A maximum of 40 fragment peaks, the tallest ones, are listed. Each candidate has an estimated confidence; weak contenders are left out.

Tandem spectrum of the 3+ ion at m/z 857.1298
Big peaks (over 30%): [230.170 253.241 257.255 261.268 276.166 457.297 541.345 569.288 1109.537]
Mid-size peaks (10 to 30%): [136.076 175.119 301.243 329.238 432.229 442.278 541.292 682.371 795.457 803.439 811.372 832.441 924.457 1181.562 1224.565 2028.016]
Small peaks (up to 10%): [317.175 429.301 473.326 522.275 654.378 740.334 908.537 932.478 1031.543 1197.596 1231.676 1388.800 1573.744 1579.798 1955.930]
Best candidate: [TMT6plex]-VQPYDAYDK[TMT6plex]VEFDVPIGR
Certainty: secure, 99%
Could also be: n/a
Bonds covered: 10 of 17; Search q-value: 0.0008; Source protein: Complex I-49kD (MGAL_10B067506, A0A8B6F6I0); Position in protein: 311-328; Species: Mytilus galloprovincialis; Measured neutral mass: 2568.368 Da; Order not fixed by the main ion series: P3-D5, A6-D8, F12-D13, P15-G17
Assignments:
136.08	immonium Y
175.12	y1
230.17	tag ion
301.24	a1
329.24	b1
429.30	a2
442.28	y4
457.30	b2
541.35	y5
803.44	y7
832.44	b5
932.48	y8
1031.54	y9
1181.56	b8
1388.80	y10

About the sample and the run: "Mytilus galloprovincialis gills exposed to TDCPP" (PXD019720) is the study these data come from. Organism: Mytilus galloprovincialis. Sample conditions: run type: fraction series; material: gills; mixed conditions: control, solvent control (acetone) and TDCPP 10 µg/L at 7 and 28 days; extract: high pH reversed-phase peptide fraction; fraction: fraction 4. Enzymatic digestion was performed using trypsin. Run on LTQ Orbitrap Elite.